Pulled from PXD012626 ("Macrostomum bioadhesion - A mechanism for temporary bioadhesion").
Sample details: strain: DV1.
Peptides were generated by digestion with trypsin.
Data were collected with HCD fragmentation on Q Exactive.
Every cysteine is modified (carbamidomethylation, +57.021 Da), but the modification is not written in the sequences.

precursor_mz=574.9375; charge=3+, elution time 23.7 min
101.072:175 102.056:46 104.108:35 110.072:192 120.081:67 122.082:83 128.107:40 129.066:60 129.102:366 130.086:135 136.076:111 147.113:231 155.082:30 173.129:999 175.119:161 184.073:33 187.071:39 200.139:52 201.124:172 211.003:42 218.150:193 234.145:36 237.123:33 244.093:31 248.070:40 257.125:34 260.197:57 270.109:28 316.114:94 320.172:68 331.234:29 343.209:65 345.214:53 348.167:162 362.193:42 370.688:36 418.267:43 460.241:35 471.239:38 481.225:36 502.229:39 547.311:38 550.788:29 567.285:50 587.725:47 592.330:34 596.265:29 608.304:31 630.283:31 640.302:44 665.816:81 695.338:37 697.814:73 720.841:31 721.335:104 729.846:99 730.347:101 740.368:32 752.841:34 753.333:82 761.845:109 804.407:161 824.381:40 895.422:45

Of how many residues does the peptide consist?
Peptide length = 15 residues.

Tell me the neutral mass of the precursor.
From (m/z − 1.00728) × 3 we get 1721.791 Da.

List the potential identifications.
* SLQDDM(+15.99)ARQDESIAK	99%

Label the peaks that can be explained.
y1: 147.113
y2: 218.150
y3: 331.234
y4: 418.267
y5: 547.311
y11++: 640.302
y12++: 697.814
y13++: 761.845
b2: 201.124
b13++: 753.333
y1-H2O: 129.102
y1-NH3: 130.086
y2-H2O: 200.139
y11-CH4SO++: 608.304
y12-CH4SO++: 665.816
y13-CH4SO++: 729.846
y13-H2O++: 752.841
a2: 173.129
immonium Q: 101.072
immonium E: 102.056
y13-CH4SO++ isotope: 730.347

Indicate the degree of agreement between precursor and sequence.
The calculated m/z equals 574.9370; accordingly, the error equals +1.0 ppm.